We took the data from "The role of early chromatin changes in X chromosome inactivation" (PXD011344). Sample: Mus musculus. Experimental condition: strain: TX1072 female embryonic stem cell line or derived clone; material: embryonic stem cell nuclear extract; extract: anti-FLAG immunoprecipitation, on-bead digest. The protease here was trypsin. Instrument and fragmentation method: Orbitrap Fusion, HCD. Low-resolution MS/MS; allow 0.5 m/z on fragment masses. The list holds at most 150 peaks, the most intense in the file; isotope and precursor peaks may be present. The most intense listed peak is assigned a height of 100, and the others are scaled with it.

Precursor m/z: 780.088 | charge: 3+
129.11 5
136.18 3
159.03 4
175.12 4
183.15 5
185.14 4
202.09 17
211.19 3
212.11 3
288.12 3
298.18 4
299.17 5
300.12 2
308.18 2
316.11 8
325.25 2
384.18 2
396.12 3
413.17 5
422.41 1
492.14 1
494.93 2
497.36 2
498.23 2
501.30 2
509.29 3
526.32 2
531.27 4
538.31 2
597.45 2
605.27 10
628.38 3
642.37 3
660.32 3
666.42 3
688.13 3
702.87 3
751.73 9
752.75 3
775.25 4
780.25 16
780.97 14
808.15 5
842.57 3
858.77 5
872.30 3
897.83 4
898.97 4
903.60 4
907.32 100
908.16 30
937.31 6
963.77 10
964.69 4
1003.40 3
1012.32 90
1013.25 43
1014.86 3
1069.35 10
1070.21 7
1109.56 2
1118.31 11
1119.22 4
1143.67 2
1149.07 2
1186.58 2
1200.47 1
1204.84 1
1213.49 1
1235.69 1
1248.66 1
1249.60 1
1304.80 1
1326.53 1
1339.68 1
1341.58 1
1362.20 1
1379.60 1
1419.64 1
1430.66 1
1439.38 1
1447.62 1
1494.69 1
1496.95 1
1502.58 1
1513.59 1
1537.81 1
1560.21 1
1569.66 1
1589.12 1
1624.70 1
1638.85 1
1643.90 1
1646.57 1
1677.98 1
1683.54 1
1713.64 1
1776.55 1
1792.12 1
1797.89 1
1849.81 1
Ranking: {"NSNPLPTLPRPSGTFVEGSIVR": "very strong"}
Modifications: none
Elemental formula: C103H168N30O32
Calculated mass: 2337.2441 Da
Bond coverage: 12 of 21
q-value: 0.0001
Protein match: Structural maintenance of chromosomes protein 5 (Smc5, Q8CG46)
Protein positions: 34-55
Species: Mus musculus
Annotation:
175.12	y1
185.14	b2-17
202.09	b2
288.12	a3
298.18	b3-18
299.17	b3-17
316.11	b3
396.12	b4-17
413.17	b4
509.29	b5-17
526.32	b5
531.27	y5
605.27	b6-18 or y17(3+)
642.37	y6-18
660.32	y6
666.42	b13(2+)
702.87	y13(2+)
751.73	y14(2+)
808.15	y15(2+)
858.77	y16(2+)
907.32	y17(2+)
963.77	y18(2+)
1012.32	y19(2+)
1069.35	y20(2+)